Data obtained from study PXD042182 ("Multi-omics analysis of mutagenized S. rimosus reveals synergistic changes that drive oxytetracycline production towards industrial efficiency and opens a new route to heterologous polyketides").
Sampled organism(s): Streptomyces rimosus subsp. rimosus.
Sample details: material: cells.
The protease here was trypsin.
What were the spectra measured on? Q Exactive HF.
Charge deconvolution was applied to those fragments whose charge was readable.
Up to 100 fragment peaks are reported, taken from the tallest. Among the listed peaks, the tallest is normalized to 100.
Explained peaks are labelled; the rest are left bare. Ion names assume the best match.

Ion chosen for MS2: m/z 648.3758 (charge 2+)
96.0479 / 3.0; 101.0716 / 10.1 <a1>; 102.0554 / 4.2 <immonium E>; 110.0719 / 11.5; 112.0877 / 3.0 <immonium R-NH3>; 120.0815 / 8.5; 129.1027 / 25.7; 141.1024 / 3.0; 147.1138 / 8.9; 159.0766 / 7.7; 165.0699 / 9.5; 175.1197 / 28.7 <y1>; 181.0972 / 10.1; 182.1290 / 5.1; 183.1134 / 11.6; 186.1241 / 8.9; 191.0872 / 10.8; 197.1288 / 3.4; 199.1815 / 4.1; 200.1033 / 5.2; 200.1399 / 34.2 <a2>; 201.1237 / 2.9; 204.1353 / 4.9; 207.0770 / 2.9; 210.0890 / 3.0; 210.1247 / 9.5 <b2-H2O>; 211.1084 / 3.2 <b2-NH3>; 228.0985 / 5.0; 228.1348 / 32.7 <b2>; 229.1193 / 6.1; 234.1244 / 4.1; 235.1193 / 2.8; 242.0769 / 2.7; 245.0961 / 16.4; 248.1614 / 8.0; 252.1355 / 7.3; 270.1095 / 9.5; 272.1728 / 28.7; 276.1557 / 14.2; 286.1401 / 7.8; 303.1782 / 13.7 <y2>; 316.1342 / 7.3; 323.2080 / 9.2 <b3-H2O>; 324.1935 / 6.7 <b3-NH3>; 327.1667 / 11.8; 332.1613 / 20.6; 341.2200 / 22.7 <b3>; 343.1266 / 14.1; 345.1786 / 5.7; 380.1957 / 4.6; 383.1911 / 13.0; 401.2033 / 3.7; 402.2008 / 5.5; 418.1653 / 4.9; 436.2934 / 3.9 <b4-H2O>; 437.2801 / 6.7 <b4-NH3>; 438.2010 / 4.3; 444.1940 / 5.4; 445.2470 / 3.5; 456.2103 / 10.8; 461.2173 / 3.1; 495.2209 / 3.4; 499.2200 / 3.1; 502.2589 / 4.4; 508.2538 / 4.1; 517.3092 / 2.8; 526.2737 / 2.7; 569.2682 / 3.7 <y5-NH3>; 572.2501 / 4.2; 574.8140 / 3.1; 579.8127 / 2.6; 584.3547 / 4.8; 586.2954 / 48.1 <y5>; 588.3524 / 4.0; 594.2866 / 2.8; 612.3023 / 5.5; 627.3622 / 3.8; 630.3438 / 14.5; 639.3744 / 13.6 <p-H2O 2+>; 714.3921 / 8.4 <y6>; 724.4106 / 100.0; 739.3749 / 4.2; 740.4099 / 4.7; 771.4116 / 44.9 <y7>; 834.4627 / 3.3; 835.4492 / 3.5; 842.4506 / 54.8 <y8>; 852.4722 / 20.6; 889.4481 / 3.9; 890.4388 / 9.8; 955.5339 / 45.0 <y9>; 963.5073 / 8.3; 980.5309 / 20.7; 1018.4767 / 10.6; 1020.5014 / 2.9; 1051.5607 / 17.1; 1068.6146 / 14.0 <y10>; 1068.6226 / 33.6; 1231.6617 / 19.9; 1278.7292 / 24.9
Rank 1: QVLLAGKPGEQR, probability 0.99
Elemental formula: C56H98N18O17
Calculated mass: 1294.7357 Da
Explained intensity: 36%
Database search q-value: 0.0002
Source protein: methylmalonyl-CoA mutase (mutA, A0ABY3YUQ7)
Residues: 587-598
Taxon: Streptomyces rimosus
Observed mass: 1294.737 Da